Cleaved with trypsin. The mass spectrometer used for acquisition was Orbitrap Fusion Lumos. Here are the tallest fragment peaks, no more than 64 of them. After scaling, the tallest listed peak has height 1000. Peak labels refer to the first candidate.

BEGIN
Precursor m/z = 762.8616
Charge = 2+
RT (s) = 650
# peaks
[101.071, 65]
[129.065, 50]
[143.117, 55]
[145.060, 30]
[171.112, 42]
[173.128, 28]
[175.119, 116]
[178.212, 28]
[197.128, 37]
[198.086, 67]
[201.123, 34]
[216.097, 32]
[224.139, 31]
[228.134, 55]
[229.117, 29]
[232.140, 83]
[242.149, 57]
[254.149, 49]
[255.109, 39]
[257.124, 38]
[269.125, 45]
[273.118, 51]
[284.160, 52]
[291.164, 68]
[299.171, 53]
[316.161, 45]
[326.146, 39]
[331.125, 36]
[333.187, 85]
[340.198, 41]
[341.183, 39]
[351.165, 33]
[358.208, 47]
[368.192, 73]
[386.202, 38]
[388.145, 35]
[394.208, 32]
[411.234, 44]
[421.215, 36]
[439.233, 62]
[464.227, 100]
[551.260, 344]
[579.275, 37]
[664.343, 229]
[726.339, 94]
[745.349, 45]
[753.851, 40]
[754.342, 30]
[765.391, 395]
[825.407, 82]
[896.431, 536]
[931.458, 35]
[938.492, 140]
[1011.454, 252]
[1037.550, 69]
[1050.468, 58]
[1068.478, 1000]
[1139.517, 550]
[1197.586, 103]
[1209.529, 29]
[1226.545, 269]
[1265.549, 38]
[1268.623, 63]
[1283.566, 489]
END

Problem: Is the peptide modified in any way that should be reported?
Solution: No, there is none to report.

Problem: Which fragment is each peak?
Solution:
175.119  y1
232.140  y2
333.187  y3
464.227  y4
551.260  y5
664.343  y6
765.391  y7
896.431  y8
1011.454  y9
1068.478  y10
1139.517  y11
1226.545  y12
1283.566  y13
129.065  b2
242.149  b3
299.171  b4
386.202  b5
316.161  y3-NH3
1050.468  y10-H2O
1209.529  y12-NH3
1265.549  y13-H2O
224.139  b3-H2O
368.192  b5-H2O
439.233  b6-H2O
101.071  a2
358.208  a5
753.851  parent-H2O 2+
754.342  parent-NH3 2+
143.117  GL-CO internal
145.060  GS internal
171.112  GL internal
173.128  LS-CO internal
198.086  GSA-H2O internal
201.123  LS internal
216.097  GSA internal
228.134  GLG internal
273.118  GSAG internal
331.125  SAGD internal

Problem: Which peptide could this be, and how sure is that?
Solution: AGLGSAGDMTLSMTGR, probability 99%